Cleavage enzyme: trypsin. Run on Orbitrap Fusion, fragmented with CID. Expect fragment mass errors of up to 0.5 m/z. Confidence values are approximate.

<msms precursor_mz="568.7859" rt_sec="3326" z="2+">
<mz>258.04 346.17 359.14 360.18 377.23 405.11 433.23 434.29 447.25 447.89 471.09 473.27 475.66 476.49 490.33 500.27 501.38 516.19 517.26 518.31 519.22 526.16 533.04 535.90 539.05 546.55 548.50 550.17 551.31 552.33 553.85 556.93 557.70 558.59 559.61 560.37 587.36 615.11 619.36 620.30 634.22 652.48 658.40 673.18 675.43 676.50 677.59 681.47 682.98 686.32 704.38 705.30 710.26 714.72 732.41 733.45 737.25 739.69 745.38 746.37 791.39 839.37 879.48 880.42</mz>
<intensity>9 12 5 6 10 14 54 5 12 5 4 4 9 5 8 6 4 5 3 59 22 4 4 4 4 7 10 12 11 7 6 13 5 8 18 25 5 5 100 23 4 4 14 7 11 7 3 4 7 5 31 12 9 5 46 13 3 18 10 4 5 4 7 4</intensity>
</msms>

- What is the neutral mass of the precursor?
  Applying (m/z − 1.00728) × 2 yields 1135.557 Da.

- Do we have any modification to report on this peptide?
  None.

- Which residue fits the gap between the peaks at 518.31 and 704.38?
  The gap amounts to 186.07; the matching residue is tryptophan (W) at residue mass 186.08.

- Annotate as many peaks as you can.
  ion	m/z
b3	258.04
y3	346.17
a4	377.23
b4	405.11
y4	433.23
y4 iso1	434.29
a5	490.33
b5-18	500.27
b5	518.31
b5 iso1	519.22
p-18^2	559.61
y5	619.36
y5 iso1	620.30
b6-18	686.32
b6	704.38
b6 iso1	705.30
y6	732.41
y6 iso1	733.45
b7	791.39
y7	879.48
y7 iso1	880.42

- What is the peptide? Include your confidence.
  ADAFLWSNGR, probability 99%